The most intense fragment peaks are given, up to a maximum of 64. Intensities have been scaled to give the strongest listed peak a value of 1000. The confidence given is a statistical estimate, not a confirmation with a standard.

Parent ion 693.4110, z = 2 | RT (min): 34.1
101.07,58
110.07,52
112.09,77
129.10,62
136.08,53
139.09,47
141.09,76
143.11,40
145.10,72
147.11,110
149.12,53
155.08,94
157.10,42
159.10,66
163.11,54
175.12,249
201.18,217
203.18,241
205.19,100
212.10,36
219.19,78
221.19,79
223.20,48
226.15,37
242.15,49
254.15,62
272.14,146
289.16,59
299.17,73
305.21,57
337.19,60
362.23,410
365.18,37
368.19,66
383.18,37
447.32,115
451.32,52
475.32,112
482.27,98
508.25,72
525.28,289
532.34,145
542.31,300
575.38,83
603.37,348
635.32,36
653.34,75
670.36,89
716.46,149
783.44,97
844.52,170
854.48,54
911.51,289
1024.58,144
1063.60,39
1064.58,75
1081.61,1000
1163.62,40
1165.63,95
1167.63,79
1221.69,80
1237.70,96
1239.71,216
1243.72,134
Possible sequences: {"[iTRAQ8plex]-GLGAIQPGVNR": "firm, 99%"}
Modifications: an iTRAQ 8-plex tag on the N-terminus; Formula: C53[13C]7H104N19[15N]O17; Monoisotopic mass: 1384.8094 Da; Precursor error: -1.4 ppm; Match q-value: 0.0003; Neutral mass: 1384.807 Da; Order not fixed by the main ion series: P7-V9
Labelled peaks: {"101.07": "imm(Q)", "112.09": "imm(R-NH3)", "129.10": "internal GV-CO", "155.08": "internal PG", "157.10": "internal GV", "175.12": "y1", "242.15": "internal IQ", "272.14": "y2-NH3", "289.16": "y2", "305.21": "whole tag", "362.23": "b1", "368.19": "internal PGVN", "447.32": "a2", "475.32": "b2", "525.28": "y5-NH3", "532.34": "b3", "542.31": "y5", "575.38": "a4", "603.37": "b4", "653.34": "y6-NH3", "670.36": "y6", "716.46": "b5", "783.44": "y7", "844.52": "b6", "854.48": "y8", "911.51": "y9", "1024.58": "y10"}

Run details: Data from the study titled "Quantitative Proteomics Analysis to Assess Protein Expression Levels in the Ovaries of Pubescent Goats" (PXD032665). Organism of origin: Capra hircus. Recorded for this sample: strain: Anhui white goat; material: ovary; itraq mix: prepubertal and pubertal ovaries. Cleavage enzyme: trypsin. Analysis was carried out on Q Exactive HF.